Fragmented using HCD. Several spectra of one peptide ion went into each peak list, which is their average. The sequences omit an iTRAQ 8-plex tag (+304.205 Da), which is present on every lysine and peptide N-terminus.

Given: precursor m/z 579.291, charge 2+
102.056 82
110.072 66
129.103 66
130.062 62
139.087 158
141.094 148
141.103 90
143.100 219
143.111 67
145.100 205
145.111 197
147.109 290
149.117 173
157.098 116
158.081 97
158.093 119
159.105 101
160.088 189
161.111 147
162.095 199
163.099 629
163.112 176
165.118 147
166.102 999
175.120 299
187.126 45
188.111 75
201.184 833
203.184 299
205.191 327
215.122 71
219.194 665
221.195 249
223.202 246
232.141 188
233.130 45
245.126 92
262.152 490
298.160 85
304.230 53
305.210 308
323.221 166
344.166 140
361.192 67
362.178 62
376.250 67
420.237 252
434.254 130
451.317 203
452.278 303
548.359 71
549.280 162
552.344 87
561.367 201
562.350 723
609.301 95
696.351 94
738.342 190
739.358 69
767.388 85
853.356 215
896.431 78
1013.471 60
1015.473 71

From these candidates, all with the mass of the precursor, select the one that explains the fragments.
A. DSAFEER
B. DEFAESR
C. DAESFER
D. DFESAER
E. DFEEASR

B = DEFAESR.

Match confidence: secure, 99%
Labelled peaks: 175.120 y1 | 262.152 y2 | 609.301 y5 | 738.342 y6 | 420.237 b1 | 549.280 b2 | 696.351 b3 | 767.388 b4 | 896.431 b5 | 158.093 y1-NH3 | 245.126 y2-NH3 | 102.056 immonium E | 305.210 tag ion | 739.358 y6 M+1